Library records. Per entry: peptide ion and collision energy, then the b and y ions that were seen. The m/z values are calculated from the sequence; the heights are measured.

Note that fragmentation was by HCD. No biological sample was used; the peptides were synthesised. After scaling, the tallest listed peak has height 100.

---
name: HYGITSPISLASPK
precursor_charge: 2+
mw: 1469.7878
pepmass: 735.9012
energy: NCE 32
m_z: [1333.736,1227.637,1170.673,1140.605,1113.651,1069.568,1000.567,956.484,899.520,869.452,812.488,659.315,614.322,602.351,572.283,515.319,471.235,402.235,358.151,331.198,301.130,244.166,147.113]
i: [32,19,69,10,8,3,39,13,18,6,30,17,55,13,13,6,21,8,21,27,100,65,26]
ann: ["y(13)","b(12)","y(12)","b(11)","y(11)","b(10)","y(10)","b(9)","y(9)","b(8)","y(8)","b(6)","b(12)++","y(6)","b(5)","y(5)","b(4)","y(4)","b(3)","y(3)","b(2)","y(2)","y(1)"]

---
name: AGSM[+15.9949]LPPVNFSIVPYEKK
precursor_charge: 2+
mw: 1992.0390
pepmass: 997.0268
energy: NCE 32
m_z: [1630.920,1517.836,1420.783,1329.687,1323.731,1224.662,1110.619,1030.503,963.551,883.434,876.519,815.964,769.391,763.435,759.422,710.895,670.323,664.366,573.270,567.314,476.217,404.250,363.133,275.208,216.098,147.113,129.066]
i: [5,91,23,3,4,13,10,2,12,3,5,1,6,19,100,4,1,98,6,4,16,7,35,18,8,7,2]
ann: ["y(14)","y(13)","y(12)","b(13)","y(11)","y(10)","y(9)","b(10)","y(8)","b(9)","y(7)","y(14)++","b(8)","y(6)","y(13)++","y(12)++","b(7)","y(5)","b(6)","y(4)","b(5)","y(3)","b(4)","y(2)","b(3)","y(1)","b(2)"]

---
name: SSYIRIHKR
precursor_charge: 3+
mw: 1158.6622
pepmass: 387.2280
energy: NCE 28
m_z: [607.320,553.357,536.822,493.306,440.273,429.235,411.775,355.233,304.164,303.214,220.640,175.119,175.071]
i: [1,2,70,100,3,1,30,5,1,3,1,17,8]
ann: ["b(5)","y(4)","y(8)++","y(7)++","y(3)","b(7)++","y(6)++","y(5)++","b(5)++","y(2)","y(3)++","y(1)","b(2)"]

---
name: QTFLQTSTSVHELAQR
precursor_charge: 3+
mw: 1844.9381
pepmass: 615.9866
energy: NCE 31
m_z: [1228.628,1127.580,1040.548,939.501,859.447,852.469,808.923,753.400,735.389,678.847,618.325,616.341,615.809,614.818,564.294,520.778,487.299,470.254,377.204,374.215,303.178,230.114,175.119]
i: [14,10,5,13,5,6,18,42,21,26,4,93,100,53,21,8,15,4,24,4,4,13,14]
ann: ["y(11)","y(10)","y(9)","y(8)","y(15)++","y(7)","y(14)++","y(6)","y(13)++","y(12)++","b(5)","y(5)","b(11)++","y(11)++","y(10)++","y(9)++","y(4)","y(8)++","y(6)++","y(3)","y(2)","b(2)","y(1)"]

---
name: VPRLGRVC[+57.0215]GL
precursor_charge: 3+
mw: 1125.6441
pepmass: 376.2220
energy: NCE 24
m_z: [774.429,661.345,514.295,498.282,469.771,465.769,389.756,349.154,340.222,189.123,132.102]
i: [1,1,100,34,5,2,1,1,1,1,4]
ann: ["y(7)","y(6)","y(9)++","b(9)++","b(8)++","y(8)++","b(7)++","y(3)","b(6)++","y(2)","y(1)"]

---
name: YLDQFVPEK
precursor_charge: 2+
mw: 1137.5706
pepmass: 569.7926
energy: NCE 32
m_z: [975.515,863.430,862.430,766.377,747.404,667.309,619.345,520.240,472.277,431.719,392.182,374.205,373.208,310.176,277.155,276.155,147.113]
i: [6,9,27,1,5,2,6,1,9,1,6,11,100,1,13,4,7]
ann: ["y(8)","b(7)","y(7)","b(6)","y(6)","b(5)","y(5)","b(4)","y(4)","y(7)++","b(3)","y(6)++","y(3)","y(5)++","b(2)","y(2)","y(1)"]

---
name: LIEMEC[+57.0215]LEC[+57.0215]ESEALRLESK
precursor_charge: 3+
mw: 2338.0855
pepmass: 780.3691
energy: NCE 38
m_z: [1450.684,1321.642,1161.611,1032.568,945.536,816.494,745.457,725.846,661.324,632.373,476.271,356.218,234.145,227.175,147.113]
i: [31,42,26,56,17,23,8,6,8,20,9,70,40,100,37]
ann: ["y(12)","y(11)","y(10)","y(9)","y(8)","y(7)","y(6)","y(12)++","y(11)++","y(5)","y(4)","b(3)","y(2)","b(2)","y(1)"]

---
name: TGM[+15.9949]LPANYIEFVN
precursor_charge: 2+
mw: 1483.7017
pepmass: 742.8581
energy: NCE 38
m_z: [1106.519,977.476,864.392,701.329,587.286,516.249,419.196,306.112,232.129,159.076,133.061]
i: [6,5,44,34,4,5,25,66,28,6,100]
ann: ["b(10)","b(9)","b(8)","b(7)","b(6)","b(5)","b(4)","b(3)","y(2)","b(2)","y(1)"]

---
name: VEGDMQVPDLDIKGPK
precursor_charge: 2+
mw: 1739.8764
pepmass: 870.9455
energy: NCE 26
m_z: [1512.773,1455.751,1340.724,1209.684,1199.525,1084.498,1081.625,982.557,971.414,885.504,821.411,770.477,759.334,756.890,728.379,670.866,660.266,657.393,605.346,542.366,541.316,532.207,491.782,429.282,401.167,301.187,286.140,244.166,229.118,147.113]
i: [1,1,2,6,1,1,18,100,1,2,4,4,24,11,1,4,19,2,1,4,1,4,1,3,6,5,1,1,4,1]
ann: ["y(14)","y(13)","y(12)","y(11)","b(11)","b(10)","y(10)","y(9)","b(9)","y(8)","y(15)++","y(7)","b(7)","y(14)++","y(13)++","y(12)++","b(6)","y(6)","y(11)++","y(5)","y(10)++","b(5)","y(9)++","y(4)","b(4)","y(3)","b(3)","y(2)","b(2)","y(1)"]

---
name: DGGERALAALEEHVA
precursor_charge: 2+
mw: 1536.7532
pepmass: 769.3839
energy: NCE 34
m_z: [1212.585,1083.543,954.500,841.416,770.379,768.389,724.860,711.870,699.342,697.352,675.326,606.796,590.328,586.258,584.267,542.275,515.221,477.754,455.225,421.212,385.693,326.182,189.123]
i: [100,39,24,35,14,2,22,7,7,4,91,2,2,4,3,9,4,8,6,13,4,29,6]
ann: ["b(12)","b(11)","b(10)","b(9)","b(8)","y(7)","b(14)++","y(14)++","b(7)","y(6)","b(13)++","b(12)++","y(11)++","b(6)","y(5)","b(11)++","b(5)","b(10)++","y(4)","b(9)++","b(8)++","y(3)","y(2)"]

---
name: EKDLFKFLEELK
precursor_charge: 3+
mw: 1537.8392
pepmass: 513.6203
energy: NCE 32
m_z: [1279.657,1150.614,1053.598,1021.572,906.529,778.435,761.419,705.406,696.874,641.358,640.332,633.324,631.366,583.845,575.811,527.303,518.282,511.289,486.256,453.768,389.721,389.239,381.213,373.172,316.187,260.197,258.145,147.113]
i: [2,3,9,2,20,100,11,10,2,65,2,16,85,20,3,27,70,2,8,23,12,27,4,13,4,61,8,70]
ann: ["b(10)","b(9)","y(8)","b(8)","y(7)","y(6)","b(6)","y(11)++","b(11)++","y(10)++","b(10)++","b(5)","y(5)","y(9)++","b(9)++","y(8)++","y(4)","b(8)++","b(4)","y(7)++","y(6)++","y(3)","b(6)++","b(3)","y(5)++","y(2)","b(2)","y(1)"]

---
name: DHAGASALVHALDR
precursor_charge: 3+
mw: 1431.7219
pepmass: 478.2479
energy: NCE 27
m_z: [981.548,894.516,823.478,822.410,723.342,710.394,629.812,611.326,610.258,590.825,572.299,555.307,539.221,526.796,515.757,491.277,480.238,474.267,452.189,447.761,412.243,403.230,381.152,362.175,355.701,324.130,306.167,290.146,253.093,175.119]
i: [4,5,14,22,39,37,5,95,27,92,2,59,5,10,5,15,14,71,7,8,6,18,4,3,18,30,78,4,100,20]
ann: ["y(9)","y(8)","y(7)","b(9)","b(8)","y(6)","b(13)++","y(5)","b(7)","y(12)++","b(12)++","y(11)++","b(6)","y(10)++","b(11)++","y(9)++","b(10)++","y(4)","b(5)","y(8)++","y(7)++","y(3)","b(4)","b(8)++","y(6)++","b(3)","y(5)++","y(2)","b(2)","y(1)"]

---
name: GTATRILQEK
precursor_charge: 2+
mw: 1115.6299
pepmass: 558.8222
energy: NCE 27
m_z: [970.532,958.568,887.531,841.489,786.483,713.430,630.382,600.346,530.311,517.298,487.262,485.769,479.788,444.269,421.248,404.214,331.161,276.155,159.076,147.113]
i: [100,15,12,96,6,70,10,23,15,17,15,13,26,6,9,26,3,46,11,57]
ann: ["b(9)","y(8)","y(7)","b(8)","y(6)","b(7)","y(5)","b(6)","y(9)++","y(4)","b(5)","b(9)++","y(8)++","y(7)++","b(8)++","y(3)","b(4)","y(2)","b(2)","y(1)"]